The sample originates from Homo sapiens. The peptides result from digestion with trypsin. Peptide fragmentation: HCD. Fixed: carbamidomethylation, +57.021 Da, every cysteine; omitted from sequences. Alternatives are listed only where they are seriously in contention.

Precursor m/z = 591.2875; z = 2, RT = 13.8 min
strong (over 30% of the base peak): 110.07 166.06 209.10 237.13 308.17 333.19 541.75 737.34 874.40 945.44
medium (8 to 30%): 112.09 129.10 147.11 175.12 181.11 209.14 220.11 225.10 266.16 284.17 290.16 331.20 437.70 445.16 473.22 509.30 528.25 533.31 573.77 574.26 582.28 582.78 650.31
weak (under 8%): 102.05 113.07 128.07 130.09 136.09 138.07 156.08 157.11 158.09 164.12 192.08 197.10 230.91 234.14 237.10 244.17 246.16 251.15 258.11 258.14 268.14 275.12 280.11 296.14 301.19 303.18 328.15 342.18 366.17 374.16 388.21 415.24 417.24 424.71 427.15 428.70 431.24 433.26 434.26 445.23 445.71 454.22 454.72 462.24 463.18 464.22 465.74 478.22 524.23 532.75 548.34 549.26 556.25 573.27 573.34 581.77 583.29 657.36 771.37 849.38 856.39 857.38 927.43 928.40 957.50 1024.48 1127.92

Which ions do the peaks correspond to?
237.13 (b2); 945.44 (y9); 874.40 (y8); 110.07 (Imm-H); 737.34 (y7); 308.17 (b3); 541.75 (y10++); 333.19 (y3); 209.10 (internal-HA); 175.12 (y1); 209.14 (a2); 437.70 (y8++); 650.31 (y6); 473.22 (y9++); 181.11 (internal-HA-CO); 112.09 (Imm-R-NH3); 290.16 (b3-H2O); 225.10 (internal-HS); 582.78 (parent-H2O++ M+1); 582.28 (parent-H2O++); 464.22 (y9-H2O++); 445.23 (b4); 849.38 (b8); 417.24 (a4); 532.75 (y10-H2O++); 428.70 (y8-H2O++); 857.38 (y8-NH3); 856.39 (y8-H2O); 158.09 (y1-NH3); 927.43 (y9-H2O); 928.40 (y9-NH3); 296.14 (internal-AHS); 197.10 (internal-HS-CO); 246.16 (y2); 157.11 (y1-H2O)

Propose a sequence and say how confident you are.
VHAHSTTDSAR
Assignment confidence: high, 99%

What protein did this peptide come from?
G-protein coupled receptor 39 (GPR39, O43194), residues 376 to 386.